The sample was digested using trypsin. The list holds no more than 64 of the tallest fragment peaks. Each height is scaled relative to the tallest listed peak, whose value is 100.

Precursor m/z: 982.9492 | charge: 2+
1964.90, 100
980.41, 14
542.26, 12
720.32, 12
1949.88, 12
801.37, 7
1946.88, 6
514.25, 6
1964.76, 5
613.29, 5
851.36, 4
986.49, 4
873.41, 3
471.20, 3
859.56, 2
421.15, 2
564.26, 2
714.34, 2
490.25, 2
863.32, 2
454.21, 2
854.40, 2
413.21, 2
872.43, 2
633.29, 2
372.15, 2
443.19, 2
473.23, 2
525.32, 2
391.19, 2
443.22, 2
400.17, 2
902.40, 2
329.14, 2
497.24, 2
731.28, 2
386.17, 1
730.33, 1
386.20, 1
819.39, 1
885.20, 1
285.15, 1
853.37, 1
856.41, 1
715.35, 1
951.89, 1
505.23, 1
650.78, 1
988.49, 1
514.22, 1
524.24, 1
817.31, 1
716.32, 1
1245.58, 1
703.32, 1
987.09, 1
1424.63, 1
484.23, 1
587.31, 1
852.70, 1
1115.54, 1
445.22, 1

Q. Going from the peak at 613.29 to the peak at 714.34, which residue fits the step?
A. Gap 101.05: threonine (T), residue mass 101.05.

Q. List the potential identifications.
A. AAN[Deamidated]AGGVATSALEMSQNSER - highly likely, 90%

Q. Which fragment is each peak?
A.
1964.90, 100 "precursor"
980.41, 14 "y8"
542.26, 12 "b7"
720.32, 12 "y6"
1949.88, 12 "?"
801.37, 7 "b10"
1946.88, 6 "?"
514.25, 6 "?"
1964.76, 5 "?"
613.29, 5 "b8"
851.36, 4 "y7"
986.49, 4 "?"
873.41, 3 "?"
471.20, 3 "?"
859.56, 2 "?"
421.15, 2 "?"
564.26, 2 "?"
714.34, 2 "b9"
490.25, 2 "?"
863.32, 2 "?"
454.21, 2 "?"
854.40, 2 "y17²⁺"
413.21, 2 "?"
872.43, 2 "?"
633.29, 2 "y5"
372.15, 2 "?"
443.19, 2 "b6"
473.23, 2 "?"
525.32, 2 "?"
391.19, 2 "?"
443.22, 2 "?"
400.17, 2 "?"
902.40, 2 "?"
329.14, 2 "?"
497.24, 2 "?"
731.28, 2 "?"
386.17, 1 "b5"
730.33, 1 "?"
386.20, 1 "?"
819.39, 1 "?"
885.20, 1 "?"
285.15, 1 "?"
853.37, 1 "?"
856.41, 1 "?"
715.35, 1 "?"
951.89, 1 "?"
505.23, 1 "?"
650.78, 1 "?"
988.49, 1 "?"
514.22, 1 "?"
524.24, 1 "b7-H2O"
817.31, 1 "?"
716.32, 1 "?"
1245.58, 1 "b14"
703.32, 1 "y13-H2O²⁺"
987.09, 1 "?"
1424.63, 1 "?"
484.23, 1 "?"
587.31, 1 "?"
852.70, 1 "?"
1115.54, 1 "?"
445.22, 1 "?"

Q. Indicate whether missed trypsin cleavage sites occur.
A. No.

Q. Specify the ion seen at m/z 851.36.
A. The peak at m/z 851.36 is the ion y7, which here means the last 7 residues (MSQNSER), charge 1+.

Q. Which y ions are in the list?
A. y5, y6, y7, y8 and y17.

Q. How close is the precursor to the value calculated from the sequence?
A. The calculated value is m/z 982.9525, and the resulting error is -3.4 ppm.